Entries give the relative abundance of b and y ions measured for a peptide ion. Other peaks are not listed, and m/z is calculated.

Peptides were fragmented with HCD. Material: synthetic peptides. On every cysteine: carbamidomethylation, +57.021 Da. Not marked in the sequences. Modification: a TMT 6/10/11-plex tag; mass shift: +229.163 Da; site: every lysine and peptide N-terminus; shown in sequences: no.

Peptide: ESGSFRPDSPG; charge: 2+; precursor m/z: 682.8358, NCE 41
553.277 [999] b_8^2
173.092 [420] y_2
590.298 [310] b_4
359.213 [250] b_1
447.238 [230] b_6^2
737.367 [170] b_5
260.124 [150] y_3
1006.459 [130] y_10
446.245 [80] b_2
503.266 [80] b_3
472.204 [60] y_5
596.793 [60] b_9^2

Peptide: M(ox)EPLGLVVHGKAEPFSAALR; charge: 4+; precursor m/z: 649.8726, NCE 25
756.928 [999] y_12^2
688.398 [819] y_11^2
612.687 [699] b_13^3
806.462 [559] y_13^2
761.430 [380] y_7
504.954 [350] y_12^3
886.491 [320] b_6
611.347 [280] b_9^2
537.977 [270] y_13^3
773.406 [250] b_5
985.559 [210] b_7
1084.627 [180] b_8
571.000 [140] y_14^3
855.996 [130] y_14^2
545.993 [100] b_11^3
941.049 [100] y_16^2
569.672 [70] b_12^3
659.888 [70] y_10^2
381.219 [60] y_7^2
697.747 [60] y_18^3
506.248 [50] b_2
175.119 [40] y_1
608.695 [40] y_15^3
808.124 [40] b_19^3
890.473 [40] y_8
961.510 [40] y_9
639.858 [30] b_10^2
694.060 [30] b_15^3
770.429 [30] b_18^3
918.526 [30] b_13^2
517.309 [20] y_5

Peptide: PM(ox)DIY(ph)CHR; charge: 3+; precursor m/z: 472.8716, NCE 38
715.238 [999] y_4
175.119 [809] y_1
589.285 [699] b_3
472.209 [619] y_3
312.178 [360] y_2
474.258 [260] b_2
358.123 [220] y_4^2
414.665 [130] y_5^2
702.369 [90] b_4
943.349 [80] y_6
236.608 [70] y_3^2
156.593 [60] y_2^2
327.223 [50] b_1
828.322 [50] y_5

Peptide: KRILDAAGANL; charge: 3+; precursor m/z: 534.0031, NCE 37
642.414 [999] b_8^2
542.866 [759] b_5^2
677.932 [330] b_9^2
734.954 [270] b_10^2
613.903 [250] b_7^2
578.384 [190] b_6^2
132.102 [120] y_1
246.145 [70] y_2
372.268 [40] b_2^2
485.352 [40] b_4^2
294.218 [10] b_1^2
428.810 [10] b_3^2

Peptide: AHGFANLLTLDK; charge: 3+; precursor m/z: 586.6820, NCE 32
414.222 [999] b_6^2
470.764 [599] b_7^2
705.434 [519] y_4
491.303 [320] y_2
604.387 [250] y_3
376.276 [180] y_1
818.518 [160] y_5
357.200 [150] b_5^2
827.436 [110] b_6
321.682 [70] b_4^2
713.393 [60] b_5
940.520 [60] b_7
527.306 [50] b_8^2
642.356 [40] b_4
438.266 [30] b_2
495.288 [30] b_3
577.830 [30] b_9^2
248.147 [20] b_3^2
1053.604 [20] b_8
931.603 [10] y_6

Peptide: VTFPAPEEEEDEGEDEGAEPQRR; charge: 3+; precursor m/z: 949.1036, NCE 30
471.741 [999] y_8^2
686.808 [559] y_12^2
1259.036 [400] y_22^2
278.669 [390] y_4^2
1134.978 [360] y_20^2
745.445 [310] b_5
407.220 [300] y_7^2
622.287 [270] y_11^2
577.355 [260] b_3
329.239 [200] b_1
1473.695 [160] b_11
808.843 [150] y_14^2
430.286 [120] b_2
529.255 [120] y_9^2
937.885 [120] y_16^2
971.540 [120] b_7
175.119 [100] y_1
556.331 [100] y_4
744.321 [100] y_13^2
842.497 [90] b_6
1336.096 [90] b_22^2
942.475 [80] y_8
1208.512 [80] y_21^2
873.364 [70] y_15^2
1229.625 [70] b_9
1903.828 [60] b_15
343.191 [50] y_5^2
1050.933 [50] y_18^2
1100.583 [50] b_8
1602.737 [50] b_12

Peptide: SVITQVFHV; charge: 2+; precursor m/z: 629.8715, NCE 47
416.271 [999] b_2
529.355 [749] b_3
255.145 [569] y_2
630.402 [519] b_4
758.461 [500] b_5
317.202 [460] b_1
857.529 [80] b_6
402.214 [40] y_3

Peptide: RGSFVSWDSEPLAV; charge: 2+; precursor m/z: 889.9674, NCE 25
831.428 [999] b_13^2
795.909 [785] b_12^2
582.804 [500] b_8^2
690.841 [500] b_10^2
399.260 [428] y_4
739.367 [285] b_11^2
1380.675 [285] b_10
1164.600 [71] b_8

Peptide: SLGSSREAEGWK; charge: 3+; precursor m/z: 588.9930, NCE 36
619.377 [999] y_3
376.276 [799] y_1
562.355 [360] y_2
573.801 [360] b_9^2
748.419 [320] y_4
819.456 [310] y_5
409.240 [270] b_6^2
724.888 [250] y_11^2
948.499 [220] y_6
317.202 [200] b_1
668.346 [200] y_10^2
487.308 [160] b_3
661.372 [160] b_5
430.286 [150] b_2
473.761 [120] b_7^2
695.352 [100] b_11^2
509.280 [50] b_8^2
602.312 [50] b_10^2
1203.617 [50] b_10
410.232 [40] y_5^2

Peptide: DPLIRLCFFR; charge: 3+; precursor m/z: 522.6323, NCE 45
345.197 [999] b_1
175.119 [559] y_1
555.334 [440] b_3
442.250 [390] b_2
611.350 [300] y_9^2
742.370 [210] y_5
629.286 [180] y_4
549.321 [80] b_7^2
668.418 [80] b_4
322.187 [70] y_2
412.763 [70] b_5^2
469.256 [70] y_3
449.739 [20] y_6^2
506.281 [20] y_7^2

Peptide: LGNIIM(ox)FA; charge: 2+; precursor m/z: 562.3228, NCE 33
627.403 [999] b_4
740.487 [639] b_5
514.319 [330] b_3
237.123 [310] y_2
887.522 [290] b_6
384.159 [160] y_3
343.254 [30] b_1
400.276 [20] b_2

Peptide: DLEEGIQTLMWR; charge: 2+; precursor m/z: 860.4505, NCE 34
345.197 [999] b_1
175.119 [879] y_1
1004.535 [669] y_8
587.324 [619] b_3
1375.704 [579] y_11
773.388 [509] b_5
716.366 [480] b_4
886.472 [480] b_6
1133.577 [420] y_9
458.281 [320] b_2
1359.703 [310] b_10
1262.620 [300] y_10
1014.531 [280] b_7
1115.578 [260] b_8
1228.662 [210] b_9
492.239 [190] y_3
1545.782 [140] b_11
706.370 [130] y_5
688.356 [120] y_11^2
834.429 [120] y_6

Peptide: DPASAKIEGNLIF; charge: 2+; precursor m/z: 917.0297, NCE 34
721.406 [999] b_10^2
777.948 [849] b_11^2
345.197 [799] b_1
834.490 [440] b_12^2
635.874 [280] b_8^2
571.353 [130] b_7^2
514.811 [120] b_6^2
1488.862 [120] y_12
664.385 [80] b_9^2
513.287 [50] b_3
600.319 [40] b_4
671.356 [30] b_5
1028.614 [30] b_6
279.170 [20] y_2
442.250 [20] b_2
1141.698 [20] b_7
1162.703 [20] y_8
744.935 [10] y_12^2
1233.740 [10] y_9
1320.772 [10] y_10
1441.805 [10] b_10